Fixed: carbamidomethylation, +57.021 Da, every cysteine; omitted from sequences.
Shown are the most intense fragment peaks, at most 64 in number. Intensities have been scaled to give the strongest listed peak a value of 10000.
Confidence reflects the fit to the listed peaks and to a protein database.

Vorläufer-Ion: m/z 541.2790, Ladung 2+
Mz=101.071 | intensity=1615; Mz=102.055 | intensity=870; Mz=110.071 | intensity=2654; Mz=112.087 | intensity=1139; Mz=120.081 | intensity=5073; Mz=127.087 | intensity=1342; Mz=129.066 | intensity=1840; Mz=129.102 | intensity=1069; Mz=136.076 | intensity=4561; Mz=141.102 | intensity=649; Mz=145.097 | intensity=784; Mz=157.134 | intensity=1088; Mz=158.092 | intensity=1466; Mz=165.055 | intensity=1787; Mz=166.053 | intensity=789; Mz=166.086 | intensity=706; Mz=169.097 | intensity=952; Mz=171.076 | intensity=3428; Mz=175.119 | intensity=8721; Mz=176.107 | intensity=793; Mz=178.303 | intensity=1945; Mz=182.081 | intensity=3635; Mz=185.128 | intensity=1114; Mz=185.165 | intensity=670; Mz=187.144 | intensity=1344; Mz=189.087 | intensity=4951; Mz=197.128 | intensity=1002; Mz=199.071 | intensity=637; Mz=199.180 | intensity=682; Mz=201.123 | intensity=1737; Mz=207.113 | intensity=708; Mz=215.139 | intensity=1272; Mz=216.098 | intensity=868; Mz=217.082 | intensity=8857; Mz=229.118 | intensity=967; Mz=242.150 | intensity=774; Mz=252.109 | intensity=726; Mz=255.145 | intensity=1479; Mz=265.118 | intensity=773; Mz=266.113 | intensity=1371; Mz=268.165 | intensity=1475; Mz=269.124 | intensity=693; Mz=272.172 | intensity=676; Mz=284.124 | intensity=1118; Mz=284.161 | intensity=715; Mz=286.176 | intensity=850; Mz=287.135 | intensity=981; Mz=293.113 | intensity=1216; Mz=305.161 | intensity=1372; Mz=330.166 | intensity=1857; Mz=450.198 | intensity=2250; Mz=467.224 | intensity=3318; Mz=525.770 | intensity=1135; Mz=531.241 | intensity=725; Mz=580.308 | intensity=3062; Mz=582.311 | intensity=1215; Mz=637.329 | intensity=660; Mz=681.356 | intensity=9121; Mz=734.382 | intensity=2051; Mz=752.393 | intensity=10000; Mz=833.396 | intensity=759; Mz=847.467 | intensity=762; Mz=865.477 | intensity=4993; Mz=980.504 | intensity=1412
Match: TDLATIYER - secure
Modified residues: none | Chemical formula: C47H76N12O17 | Matched intensity: 65% | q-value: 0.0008 | Order not shown by the fragments: Y7-E8
Identified fragments:
| m/z | ion |
|---|---|
| 175.119 | y1+ |
| 467.224 | y3+ |
| 580.308 | y4+ |
| 681.356 | y5+ |
| 752.393 | y6+ |
| 865.477 | y7+ |
| 980.504 | y8+ |
| 217.082 | b2+ |
| 330.166 | b3+ |
| 158.092 | y1-NH3+ |
| 287.135 | y2-NH3+ |
| 450.198 | y3-NH3+ |
| 734.382 | y6-H2O+ |
| 847.467 | y7-H2O+ |
| 199.071 | b2-H2O+ |
| 189.087 | a2+ |
| 157.134 | internal-LA-CO |
| 185.128 | internal-LA |
| 187.144 | internal-TI-CO |
| 197.128 | internal-TI-H2O |
| 201.123 | internal-DL-CO |
| 215.139 | internal-TI |
| 229.118 | internal-DL |
| 265.118 | internal-YE-CO |
| 268.165 | internal-LAT-H2O |
| 286.176 | internal-LAT |
| 293.113 | internal-YE |
| 102.055 | imm. E |
| 112.087 | imm. R-NH3 |
| 136.076 | imm. Y |

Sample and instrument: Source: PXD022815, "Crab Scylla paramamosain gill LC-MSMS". Sampled organism(s): Scylla paramamosain. The protease here was trypsin. The instrument in this experiment was Orbitrap Fusion Lumos; ions were fragmented by HCD.